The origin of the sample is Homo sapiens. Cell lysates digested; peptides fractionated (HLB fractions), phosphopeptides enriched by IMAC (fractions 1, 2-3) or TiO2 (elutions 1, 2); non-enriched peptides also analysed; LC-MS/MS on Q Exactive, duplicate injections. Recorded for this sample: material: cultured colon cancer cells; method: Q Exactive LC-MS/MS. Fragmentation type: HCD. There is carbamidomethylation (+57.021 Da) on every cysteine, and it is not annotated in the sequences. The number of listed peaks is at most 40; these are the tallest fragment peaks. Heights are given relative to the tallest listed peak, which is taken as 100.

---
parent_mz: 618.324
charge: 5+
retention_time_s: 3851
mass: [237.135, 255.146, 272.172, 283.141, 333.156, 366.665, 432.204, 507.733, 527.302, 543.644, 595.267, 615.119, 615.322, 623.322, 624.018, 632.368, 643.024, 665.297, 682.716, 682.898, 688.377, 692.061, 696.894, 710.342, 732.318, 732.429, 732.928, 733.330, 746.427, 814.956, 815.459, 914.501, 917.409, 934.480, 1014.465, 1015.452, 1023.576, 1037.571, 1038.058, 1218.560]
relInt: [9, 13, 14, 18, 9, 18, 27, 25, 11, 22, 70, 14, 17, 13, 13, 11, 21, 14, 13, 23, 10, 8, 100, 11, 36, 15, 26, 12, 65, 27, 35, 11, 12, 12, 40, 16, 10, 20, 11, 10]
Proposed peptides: {"NFRPSVRPVPLEVHIQGFPGQHYCPR": "99%"}
Modified residues: only the fixed ones
Theoretical neutral mass: 3086.5773 Da
Bonds covered: 13 of 25
Protein's organism: Homo sapiens
Measured neutral mass: 3086.584 Da
Stretches of unproven order: N1-V9, P10-L11, I15-Q16, G20-Q21, P25-R26
Peak assignments:
m/z 237.135: VH internal
m/z 255.146: y(2)-NH3
m/z 272.172: y(2)
m/z 283.141: PGQ internal
m/z 333.156: QGF internal
m/z 366.665: y(5)++
m/z 432.204: y(3)
m/z 507.733: y(8)++
m/z 527.302: b(9)++
m/z 543.644: b(14)+++
m/z 595.267: y(4)
m/z 624.018: b(16)+++
m/z 632.368: b(11)++
m/z 643.024: b(17)+++
m/z 665.297: y(11)-NH3++
m/z 688.377: b(12)-NH3++
m/z 692.061: b(18)+++
m/z 696.894: b(12)++
m/z 732.318: y(5)
m/z 746.427: b(13)++
m/z 814.956: b(14)++
m/z 815.459: b(14)++ iso1
m/z 917.409: y(7)
m/z 1014.465: y(8)
m/z 1037.571: b(18)++
m/z 1218.560: y(10)